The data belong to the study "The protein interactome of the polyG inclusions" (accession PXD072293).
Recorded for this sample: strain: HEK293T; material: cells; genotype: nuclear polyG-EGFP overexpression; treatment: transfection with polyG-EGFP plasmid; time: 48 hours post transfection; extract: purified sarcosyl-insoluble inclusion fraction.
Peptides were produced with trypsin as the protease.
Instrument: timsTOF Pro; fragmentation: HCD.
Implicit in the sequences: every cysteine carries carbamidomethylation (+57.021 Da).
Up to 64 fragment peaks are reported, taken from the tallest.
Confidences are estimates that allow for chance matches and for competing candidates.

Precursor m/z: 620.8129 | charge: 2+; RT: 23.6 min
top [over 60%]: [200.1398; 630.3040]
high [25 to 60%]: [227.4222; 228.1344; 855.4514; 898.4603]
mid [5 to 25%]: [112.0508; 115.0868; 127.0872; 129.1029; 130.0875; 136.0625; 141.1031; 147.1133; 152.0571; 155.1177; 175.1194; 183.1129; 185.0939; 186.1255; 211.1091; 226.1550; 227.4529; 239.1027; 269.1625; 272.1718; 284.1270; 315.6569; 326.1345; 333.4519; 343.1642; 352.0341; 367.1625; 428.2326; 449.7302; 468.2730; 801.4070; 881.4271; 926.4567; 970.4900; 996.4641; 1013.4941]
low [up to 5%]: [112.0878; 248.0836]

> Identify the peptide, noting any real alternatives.
NIDPK[Carbamyl]PCTPR, 0.90

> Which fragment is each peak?
* 112.0878 = immonium R-NH3
* 175.1194 = y1
* 200.1398 = a2
* 211.1091 = b2-NH3
* 228.1344 = b2
* 269.1625 = PK[Carbamyl] internal
* 272.1718 = y2
* 315.6569 = y5++
* 326.1345 = b3-NH3
* 343.1642 = b3
* 449.7302 = y7++
* 630.3040 = y5
* 801.4070 = y6
* 881.4271 = y7-NH3
* 898.4603 = y7
* 996.4641 = y8-NH3
* 1013.4941 = y8

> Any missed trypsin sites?
Missed cleavages: none.

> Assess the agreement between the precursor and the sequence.
The mass error is +6.6 ppm, as the calculated m/z is 620.8088.

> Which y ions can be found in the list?
y1, y2, y5, y6, y7 and y8.

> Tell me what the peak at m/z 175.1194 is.
The peak at m/z 175.1194 comes from y1, that is, the last residue (R), charge 1+.